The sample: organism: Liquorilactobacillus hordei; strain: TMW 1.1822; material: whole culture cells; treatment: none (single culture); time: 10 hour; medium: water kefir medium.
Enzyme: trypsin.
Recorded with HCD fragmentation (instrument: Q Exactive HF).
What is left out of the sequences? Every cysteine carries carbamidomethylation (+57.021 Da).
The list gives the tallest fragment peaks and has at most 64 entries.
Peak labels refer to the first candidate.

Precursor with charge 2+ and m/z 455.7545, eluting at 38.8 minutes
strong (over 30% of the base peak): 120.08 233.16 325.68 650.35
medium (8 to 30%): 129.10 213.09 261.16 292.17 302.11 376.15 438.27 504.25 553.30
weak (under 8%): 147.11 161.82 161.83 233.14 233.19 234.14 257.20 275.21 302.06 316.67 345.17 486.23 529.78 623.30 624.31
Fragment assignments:
mz,ion
147.11,y1 +K
275.21,y2 +K
438.27,y3 +Y
553.30,y4 +D
650.35,y5 +P
325.68,y5^2
261.16,b2 +FL
129.10,y1-H2O
257.20,y2-H2O
316.67,y5-H2O^2
233.16,a2
213.09,PD internal
292.17,YK internal
376.15,PDY internal
504.25,PDYK internal
120.08,imm. F
First choice: FLPDYKK (confidence 99%)
Modifications: none
Share of listed intensity explained: 93%
Bond coverage: 5 of 6
Protein match: Guanylate kinase (gmk, A0A3Q8CCJ7)
Precursor neutral mass: 909.494 Da